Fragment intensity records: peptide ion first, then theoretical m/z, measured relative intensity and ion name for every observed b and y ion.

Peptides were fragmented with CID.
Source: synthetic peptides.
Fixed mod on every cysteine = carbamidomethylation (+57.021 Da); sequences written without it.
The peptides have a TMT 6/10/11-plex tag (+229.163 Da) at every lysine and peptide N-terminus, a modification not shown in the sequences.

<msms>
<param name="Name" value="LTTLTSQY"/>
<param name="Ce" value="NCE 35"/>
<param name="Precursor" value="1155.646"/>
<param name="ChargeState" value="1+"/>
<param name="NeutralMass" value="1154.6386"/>
<data>
  <peak mz="343.25" intensity="7" ion="b1"/>
  <peak mz="444.30" intensity="18" ion="b2"/>
  <peak mz="545.35" intensity="40" ion="b3"/>
  <peak mz="658.43" intensity="67" ion="b4"/>
  <peak mz="759.48" intensity="79" ion="b5"/>
  <peak mz="813.40" intensity="1" ion="y7"/>
  <peak mz="846.51" intensity="43" ion="b6"/>
  <peak mz="974.57" intensity="100" ion="b7"/>
</data>
</msms>

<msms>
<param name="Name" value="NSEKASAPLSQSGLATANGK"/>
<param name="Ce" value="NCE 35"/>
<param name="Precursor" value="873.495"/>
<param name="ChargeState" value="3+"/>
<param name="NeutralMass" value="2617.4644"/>
<data>
  <peak mz="344.21" intensity="3" ion="b1"/>
  <peak mz="360.22" intensity="1" ion="y5++"/>
  <peak mz="376.28" intensity="13" ion="y1"/>
  <peak mz="395.73" intensity="1" ion="y6++"/>
  <peak mz="433.30" intensity="63" ion="y2"/>
  <peak mz="459.28" intensity="4" ion="b4++"/>
  <peak mz="480.79" intensity="5" ion="y8++"/>
  <peak mz="494.80" intensity="7" ion="b5++"/>
  <peak mz="524.30" intensity="4" ion="y9++"/>
  <peak mz="538.31" intensity="14" ion="b6++"/>
  <peak mz="547.34" intensity="12" ion="y3"/>
  <peak mz="560.29" intensity="20" ion="b3"/>
  <peak mz="573.83" intensity="36" ion="b7++"/>
  <peak mz="588.33" intensity="4" ion="y10++"/>
  <peak mz="618.38" intensity="19" ion="y4"/>
  <peak mz="622.36" intensity="12" ion="b8++"/>
  <peak mz="631.85" intensity="2" ion="y11++"/>
  <peak mz="678.90" intensity="36" ion="b9++"/>
  <peak mz="688.39" intensity="2" ion="y12++"/>
  <peak mz="719.42" intensity="31" ion="y5"/>
  <peak mz="722.41" intensity="24" ion="b10++"/>
  <peak mz="736.92" intensity="15" ion="y13++"/>
  <peak mz="772.44" intensity="21" ion="y14++"/>
  <peak mz="786.44" intensity="54" ion="b11++"/>
  <peak mz="790.46" intensity="27" ion="y6"/>
  <peak mz="815.95" intensity="10" ion="y15++"/>
  <peak mz="829.96" intensity="58" ion="b12++"/>
  <peak mz="851.47" intensity="46" ion="y16++"/>
  <peak mz="858.47" intensity="38" ion="b13++"/>
  <peak mz="903.55" intensity="6" ion="y7"/>
  <peak mz="915.01" intensity="89" ion="b14++"/>
  <peak mz="917.55" intensity="7" ion="b4"/>
  <peak mz="950.53" intensity="94" ion="b15++"/>
  <peak mz="960.57" intensity="16" ion="y8"/>
  <peak mz="988.58" intensity="7" ion="b5"/>
  <peak mz="1001.05" intensity="26" ion="b16++"/>
  <peak mz="1030.10" intensity="11" ion="y17++"/>
  <peak mz="1036.57" intensity="20" ion="b17++"/>
  <peak mz="1047.60" intensity="13" ion="y9"/>
  <peak mz="1075.61" intensity="9" ion="b6"/>
  <peak mz="1094.62" intensity="100" ion="y18++"/>
  <peak mz="1122.11" intensity="5" ion="b19++"/>
  <peak mz="1138.14" intensity="4" ion="y19++"/>
  <peak mz="1146.65" intensity="35" ion="b7"/>
  <peak mz="1175.66" intensity="4" ion="y10"/>
  <peak mz="1243.70" intensity="1" ion="b8"/>
  <peak mz="1262.69" intensity="5" ion="y11"/>
  <peak mz="1356.79" intensity="11" ion="b9"/>
  <peak mz="1443.82" intensity="4" ion="b10"/>
  <peak mz="1472.83" intensity="5" ion="y13"/>
  <peak mz="1571.88" intensity="4" ion="b11"/>
  <peak mz="1658.91" intensity="1" ion="b12"/>
</data>
</msms>

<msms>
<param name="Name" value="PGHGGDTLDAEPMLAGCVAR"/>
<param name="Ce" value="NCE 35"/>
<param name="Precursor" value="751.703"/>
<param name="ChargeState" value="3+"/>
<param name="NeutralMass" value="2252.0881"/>
<data>
  <peak mz="345.22" intensity="2" ion="y3"/>
  <peak mz="375.69" intensity="2" ion="b6++"/>
  <peak mz="426.21" intensity="3" ion="b7++"/>
  <peak mz="482.76" intensity="3" ion="b8++"/>
  <peak mz="487.75" intensity="23" ion="y9++"/>
  <peak mz="505.26" intensity="2" ion="y4"/>
  <peak mz="521.30" intensity="3" ion="b3"/>
  <peak mz="540.27" intensity="20" ion="b9++"/>
  <peak mz="562.28" intensity="18" ion="y5"/>
  <peak mz="575.79" intensity="17" ion="b10++"/>
  <peak mz="578.32" intensity="2" ion="b4"/>
  <peak mz="587.79" intensity="1" ion="y11++"/>
  <peak mz="633.31" intensity="15" ion="y6"/>
  <peak mz="635.35" intensity="2" ion="b5"/>
  <peak mz="640.31" intensity="100" ion="b11++"/>
  <peak mz="645.30" intensity="2" ion="y12++"/>
  <peak mz="688.84" intensity="9" ion="b12++"/>
  <peak mz="701.84" intensity="4" ion="y13++"/>
  <peak mz="754.36" intensity="3" ion="b13++"/>
  <peak mz="809.88" intensity="1" ion="y15++"/>
  <peak mz="810.90" intensity="15" ion="b14++"/>
  <peak mz="838.39" intensity="1" ion="y16++"/>
  <peak mz="846.42" intensity="20" ion="b15++"/>
  <peak mz="851.42" intensity="2" ion="b7"/>
  <peak mz="866.90" intensity="1" ion="y17++"/>
  <peak mz="874.93" intensity="3" ion="b16++"/>
  <peak mz="877.44" intensity="4" ion="y8"/>
  <peak mz="954.94" intensity="2" ion="b17++"/>
  <peak mz="964.50" intensity="4" ion="b8"/>
  <peak mz="974.49" intensity="55" ion="y9"/>
  <peak mz="1004.48" intensity="3" ion="b18++"/>
  <peak mz="1040.00" intensity="9" ion="b19++"/>
  <peak mz="1079.53" intensity="3" ion="b9"/>
  <peak mz="1103.53" intensity="5" ion="y10"/>
  <peak mz="1150.57" intensity="2" ion="b10"/>
  <peak mz="1174.57" intensity="3" ion="y11"/>
  <peak mz="1279.61" intensity="16" ion="b11"/>
  <peak mz="1289.60" intensity="2" ion="y12"/>
</data>
</msms>

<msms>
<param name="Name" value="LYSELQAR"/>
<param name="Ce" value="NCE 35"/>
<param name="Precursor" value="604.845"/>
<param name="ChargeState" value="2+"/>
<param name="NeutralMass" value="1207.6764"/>
<data>
  <peak mz="175.12" intensity="15" ion="y1"/>
  <peak mz="246.16" intensity="4" ion="y2"/>
  <peak mz="343.25" intensity="36" ion="b1"/>
  <peak mz="352.19" intensity="4" ion="y6++"/>
  <peak mz="374.21" intensity="4" ion="y3"/>
  <peak mz="433.72" intensity="2" ion="y7++"/>
  <peak mz="487.30" intensity="73" ion="y4"/>
  <peak mz="506.32" intensity="28" ion="b2"/>
  <peak mz="593.35" intensity="25" ion="b3"/>
  <peak mz="616.34" intensity="7" ion="y5"/>
  <peak mz="703.37" intensity="28" ion="y6"/>
  <peak mz="722.39" intensity="100" ion="b4"/>
  <peak mz="835.48" intensity="33" ion="b5"/>
  <peak mz="866.44" intensity="75" ion="y7"/>
  <peak mz="963.53" intensity="39" ion="b6"/>
  <peak mz="1034.57" intensity="36" ion="b7"/>
</data>
</msms>